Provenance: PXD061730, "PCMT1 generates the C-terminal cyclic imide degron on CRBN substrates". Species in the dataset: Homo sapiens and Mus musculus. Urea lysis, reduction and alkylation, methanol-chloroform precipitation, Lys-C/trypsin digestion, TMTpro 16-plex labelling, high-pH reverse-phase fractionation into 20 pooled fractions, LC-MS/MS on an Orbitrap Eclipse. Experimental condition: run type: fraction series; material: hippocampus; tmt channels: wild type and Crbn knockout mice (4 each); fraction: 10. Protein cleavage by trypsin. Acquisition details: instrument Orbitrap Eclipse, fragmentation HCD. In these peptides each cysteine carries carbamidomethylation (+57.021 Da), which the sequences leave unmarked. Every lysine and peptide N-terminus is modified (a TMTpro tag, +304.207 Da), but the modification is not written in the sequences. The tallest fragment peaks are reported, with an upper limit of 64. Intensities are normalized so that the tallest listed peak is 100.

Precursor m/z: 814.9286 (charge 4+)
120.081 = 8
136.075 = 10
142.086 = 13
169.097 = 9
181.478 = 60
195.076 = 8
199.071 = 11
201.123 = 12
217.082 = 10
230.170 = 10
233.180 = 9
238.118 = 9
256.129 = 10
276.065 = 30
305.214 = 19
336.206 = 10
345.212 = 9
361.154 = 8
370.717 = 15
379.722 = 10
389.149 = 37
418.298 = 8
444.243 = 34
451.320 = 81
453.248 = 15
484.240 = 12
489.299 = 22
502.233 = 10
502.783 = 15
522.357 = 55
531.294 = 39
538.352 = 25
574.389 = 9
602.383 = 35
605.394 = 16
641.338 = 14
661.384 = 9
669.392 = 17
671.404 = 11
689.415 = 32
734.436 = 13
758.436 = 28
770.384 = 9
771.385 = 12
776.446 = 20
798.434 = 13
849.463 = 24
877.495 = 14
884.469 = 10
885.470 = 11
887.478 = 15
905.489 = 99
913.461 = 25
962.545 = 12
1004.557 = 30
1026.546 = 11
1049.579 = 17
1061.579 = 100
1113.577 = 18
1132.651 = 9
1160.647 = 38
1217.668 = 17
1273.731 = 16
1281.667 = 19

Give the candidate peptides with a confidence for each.
#1 PSLSSEVGVIICDISNPASLDEM[Oxidation]AK, firm, 99%

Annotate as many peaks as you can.
169.097 int. PA, 199.071 int. SE-H2O, 201.123 int. SL, 217.082 int. SE, 238.118 int. PAS-H2O, 256.129 int. PAS, 276.065 int. CD, 305.214 whole tag, 389.149 int. ICD, 451.320 y1, 484.240 int. PASLD, 489.299 b2, 502.233 int. IICD, 522.357 y2, 574.389 a3, 602.383 b3, 605.394 y3-CH4SO, 641.338 y9(2+), 669.392 y3, 671.404 b4-H2O, 689.415 b4, 734.436 y4-CH4SO, 758.436 b5-H2O, 776.446 b5, 798.434 y4, 849.463 y5-CH4SO, 877.495 a6, 887.478 b6-H2O, 905.489 b6, 913.461 y5, 962.545 y6-CH4SO, 1004.557 b7, 1026.546 y6, 1049.579 y7-CH4SO, 1061.579 b8, 1113.577 y7, 1132.651 a9, 1160.647 b9, 1217.668 y9-CH4SO, 1273.731 b10, 1281.667 y9

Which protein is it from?
Saccharopine dehydrogenase-like oxidoreductase (Sccpdh, Q8R127, Mus musculus), residues 66 to 90.

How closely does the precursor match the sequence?
m/z (calc) = 814.9289; error = -0.3 ppm.